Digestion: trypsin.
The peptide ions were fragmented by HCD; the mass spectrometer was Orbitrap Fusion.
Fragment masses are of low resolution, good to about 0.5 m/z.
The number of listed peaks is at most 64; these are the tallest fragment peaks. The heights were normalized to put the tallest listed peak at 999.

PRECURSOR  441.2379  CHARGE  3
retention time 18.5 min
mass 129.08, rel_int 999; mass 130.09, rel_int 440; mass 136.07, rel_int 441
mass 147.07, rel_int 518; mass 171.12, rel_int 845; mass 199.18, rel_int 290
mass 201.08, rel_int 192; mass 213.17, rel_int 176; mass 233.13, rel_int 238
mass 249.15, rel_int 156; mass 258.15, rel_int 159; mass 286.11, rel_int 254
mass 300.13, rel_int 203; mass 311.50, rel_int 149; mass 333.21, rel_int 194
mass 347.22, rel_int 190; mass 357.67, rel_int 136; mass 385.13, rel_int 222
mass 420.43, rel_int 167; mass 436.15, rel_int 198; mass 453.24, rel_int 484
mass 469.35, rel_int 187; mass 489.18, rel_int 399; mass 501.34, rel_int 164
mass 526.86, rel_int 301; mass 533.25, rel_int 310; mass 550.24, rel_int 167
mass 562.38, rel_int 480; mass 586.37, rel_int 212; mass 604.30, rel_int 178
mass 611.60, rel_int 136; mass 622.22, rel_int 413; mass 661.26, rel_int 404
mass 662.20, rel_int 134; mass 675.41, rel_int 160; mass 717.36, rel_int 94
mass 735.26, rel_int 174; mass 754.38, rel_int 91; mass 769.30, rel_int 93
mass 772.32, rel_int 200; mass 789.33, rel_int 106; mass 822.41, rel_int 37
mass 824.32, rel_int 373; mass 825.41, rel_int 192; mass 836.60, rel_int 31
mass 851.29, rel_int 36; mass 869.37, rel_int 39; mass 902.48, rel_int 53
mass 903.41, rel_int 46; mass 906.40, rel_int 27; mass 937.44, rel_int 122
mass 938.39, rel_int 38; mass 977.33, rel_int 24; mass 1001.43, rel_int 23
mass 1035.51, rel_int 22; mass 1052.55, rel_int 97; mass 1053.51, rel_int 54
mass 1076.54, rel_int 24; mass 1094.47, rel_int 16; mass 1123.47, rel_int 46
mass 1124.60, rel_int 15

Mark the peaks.
147.07 y1 +K; 347.22 y3 +AE; 533.25 y5 +AD; 824.32 y7 +YK; 937.44 y8 +L; 469.35 y8^2; 1052.55 y9 +D; 526.86 y9^2; 1123.47 y10 +A; 562.38 y10^2; 611.60 y11^2 +V; 199.18 b2 +VV; 385.13 b4 +AD; 789.33 b7 +LYK; 129.08 y1-18; 1035.51 y9-17; 171.12 a2; 258.15 y2-18 or y5-18^2; 661.26 y6 or b6; 136.07 imm(Y); 825.41 y7+i; 938.39 y8+i; 1053.51 y9+i; 1124.60 y10+i

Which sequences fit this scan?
{"VVADLYKADAEK": "near certain"}

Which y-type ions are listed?
y1, y3, y5, y7, y8, y9, y10 and y11.

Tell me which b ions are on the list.
b2, b4 and b7.